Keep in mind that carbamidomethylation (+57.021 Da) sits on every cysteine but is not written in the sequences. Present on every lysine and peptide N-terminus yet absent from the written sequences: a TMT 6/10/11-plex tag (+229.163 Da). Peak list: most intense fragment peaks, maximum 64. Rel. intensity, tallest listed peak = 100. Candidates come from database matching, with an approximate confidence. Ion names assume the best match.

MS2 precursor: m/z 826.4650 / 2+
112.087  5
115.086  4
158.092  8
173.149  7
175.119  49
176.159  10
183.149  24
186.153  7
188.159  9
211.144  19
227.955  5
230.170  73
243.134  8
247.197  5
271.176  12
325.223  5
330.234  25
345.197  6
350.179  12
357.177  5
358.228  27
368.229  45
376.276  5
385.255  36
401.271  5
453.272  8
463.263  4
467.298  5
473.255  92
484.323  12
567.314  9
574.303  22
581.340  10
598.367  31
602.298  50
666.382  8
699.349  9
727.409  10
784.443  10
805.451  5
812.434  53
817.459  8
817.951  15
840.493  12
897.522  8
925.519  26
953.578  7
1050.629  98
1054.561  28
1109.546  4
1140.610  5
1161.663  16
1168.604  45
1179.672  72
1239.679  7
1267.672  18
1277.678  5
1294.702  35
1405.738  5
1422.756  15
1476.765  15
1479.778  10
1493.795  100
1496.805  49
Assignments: 175.119 = y1 | 385.255 = y3 | 484.323 = y4 | 598.367 = y5 | 727.409 = y6 | 840.493 = y7 | 953.578 = y8 | 1050.629 = y9 | 1179.672 = y10 | 1294.702 = y11 | 358.228 = b1 | 473.255 = b2 | 602.298 = b3 | 699.349 = b4 | 812.434 = b5 | 925.519 = b6 | 1054.561 = b7 | 1168.604 = b8 | 1267.672 = b9 | 158.092 = y1-NH3 | 271.176 = y2-NH3 | 368.229 = y3-NH3 | 467.298 = y4-NH3 | 581.340 = y5-NH3 | 1161.663 = y10-H2O | 1277.678 = y11-NH3 | 330.234 = a1 | 574.303 = a3 | 784.443 = a5 | 897.522 = a6 | 1140.610 = a8 | 1239.679 = a9 | 817.459 = p-H2O(2+) | 817.951 = p-NH3(2+) | 183.149 = internal PL-CO | 211.144 = internal PL | 243.134 = internal LE | 357.177 = internal LEN | 453.272 = internal EPLL | 567.314 = internal PLLEN | 666.382 = internal PLLENV | 112.087 = imm. R-NH3 | 230.170 = cleaved tag
Peptide: QDEPLLENVPIR 0.99
Modified residues: only the fixed ones
Chemical formula: C70[13C]4H123N18[15N]O23
Theoretical neutral mass: 1650.9144 Da
Mass error: +0.6 ppm
Share of listed intensity explained: 79%
Bond coverage: 10 of 11
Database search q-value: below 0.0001
Source protein: LD19715p (TwdlF, Q9VMZ5)
Location: 157-168
Neutral mass: 1650.915 Da
Order taken from the database: P10-I11

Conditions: The origin of the sample is Drosophila melanogaster. Digested with trypsin. Instrument and fragmentation method: Orbitrap Fusion, HCD.